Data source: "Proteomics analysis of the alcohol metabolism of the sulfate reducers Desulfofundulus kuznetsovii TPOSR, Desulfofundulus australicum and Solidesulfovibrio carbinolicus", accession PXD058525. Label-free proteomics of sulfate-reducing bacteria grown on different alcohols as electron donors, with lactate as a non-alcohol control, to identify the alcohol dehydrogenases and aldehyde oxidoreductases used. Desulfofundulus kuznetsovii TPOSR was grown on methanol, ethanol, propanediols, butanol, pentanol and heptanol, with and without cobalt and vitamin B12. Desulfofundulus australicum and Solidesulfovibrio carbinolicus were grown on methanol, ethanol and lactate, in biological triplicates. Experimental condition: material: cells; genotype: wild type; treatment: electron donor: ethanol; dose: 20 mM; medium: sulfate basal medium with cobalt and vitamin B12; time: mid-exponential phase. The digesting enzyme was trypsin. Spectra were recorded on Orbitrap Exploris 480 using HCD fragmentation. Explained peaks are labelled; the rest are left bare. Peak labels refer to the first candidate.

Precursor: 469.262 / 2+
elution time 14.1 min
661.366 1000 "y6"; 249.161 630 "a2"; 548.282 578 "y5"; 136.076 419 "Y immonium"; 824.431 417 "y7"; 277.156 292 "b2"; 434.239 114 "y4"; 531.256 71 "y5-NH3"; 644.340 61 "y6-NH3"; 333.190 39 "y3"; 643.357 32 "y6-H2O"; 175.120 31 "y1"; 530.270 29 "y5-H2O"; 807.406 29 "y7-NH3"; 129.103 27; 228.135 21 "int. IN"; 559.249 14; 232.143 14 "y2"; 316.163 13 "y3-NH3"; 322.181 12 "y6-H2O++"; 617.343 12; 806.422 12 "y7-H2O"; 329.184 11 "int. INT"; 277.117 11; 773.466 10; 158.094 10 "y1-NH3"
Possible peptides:
1. IYINTTGR (99%)
Modified residues: none
Monoisotopic mass: 936.5029 Da
Intensity explained: 98%
Bonds covered: 7 of 7
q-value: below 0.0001
Source protein: S-adenosylmethionine synthase (metK, A0A4P6HGM5)
Protein positions: 227-234
Precursor neutral mass: 936.509 Da
Residues the ladder does not order: none